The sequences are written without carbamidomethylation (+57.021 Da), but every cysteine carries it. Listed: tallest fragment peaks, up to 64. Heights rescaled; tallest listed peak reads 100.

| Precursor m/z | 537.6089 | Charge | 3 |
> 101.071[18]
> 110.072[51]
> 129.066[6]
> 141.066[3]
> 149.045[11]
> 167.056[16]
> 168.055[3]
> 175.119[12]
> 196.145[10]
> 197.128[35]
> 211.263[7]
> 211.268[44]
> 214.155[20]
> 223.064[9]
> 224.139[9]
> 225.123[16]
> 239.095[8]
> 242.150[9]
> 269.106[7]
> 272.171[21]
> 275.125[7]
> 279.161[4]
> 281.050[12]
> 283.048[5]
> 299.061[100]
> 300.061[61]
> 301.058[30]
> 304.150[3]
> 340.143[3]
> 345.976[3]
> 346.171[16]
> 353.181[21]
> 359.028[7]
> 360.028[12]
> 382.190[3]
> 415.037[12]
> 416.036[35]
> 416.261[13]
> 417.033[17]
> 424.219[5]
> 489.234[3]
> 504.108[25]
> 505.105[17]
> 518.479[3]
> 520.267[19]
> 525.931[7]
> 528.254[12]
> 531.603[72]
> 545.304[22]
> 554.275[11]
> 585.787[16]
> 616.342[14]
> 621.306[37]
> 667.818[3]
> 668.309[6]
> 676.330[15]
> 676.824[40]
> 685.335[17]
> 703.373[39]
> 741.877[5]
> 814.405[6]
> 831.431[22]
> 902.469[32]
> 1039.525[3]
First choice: QLQAMHAQSAELQR (very high, 99%)
Elemental formula: C66H111N23O22S; Calculated mass: 1609.7995 Da; Precursor error: +3.3 ppm; Matched intensity: 51%; Neutral mass: 1609.805 Da; Order not shown by the fragments: L12-Q13
Marked peaks: 175.119 (y1); 416.261 (y3); 545.304 (y4); 616.342 (y5); 703.373 (y6); 831.431 (y7); 902.469 (y8); 1039.525 (y9); 520.267 (y9++); 585.787 (y10++); 621.306 (y11++); 685.335 (y12++); 741.877 (y13++); 242.150 (b2); 814.405 (y7-NH3); 676.330 (y12-H2O++); 676.824 (y12-NH3++); 224.139 (b2-H2O); 225.123 (b2-NH3); 353.181 (b3-NH3); 424.219 (b4-NH3); 554.275 (b5-H2O); 346.171 (b6-H2O++); 489.234 (b9-H2O++); 101.071 (a1); 214.155 (a2); 531.603 (p-H2O+++); 269.106 (internal MH); 340.143 (internal AMH); 110.072 (immonium H)

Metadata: Taxon: Homo sapiens. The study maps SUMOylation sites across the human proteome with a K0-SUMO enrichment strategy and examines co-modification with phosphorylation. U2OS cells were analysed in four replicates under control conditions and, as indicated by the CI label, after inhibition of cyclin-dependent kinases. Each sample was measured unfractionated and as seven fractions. Recorded for this sample: strain: U2OS; material: cells; extract: SUMO-modified peptides enriched; method: Q Exactive HF, fractionated; fraction: fraction 3. Fragmentation method: HCD.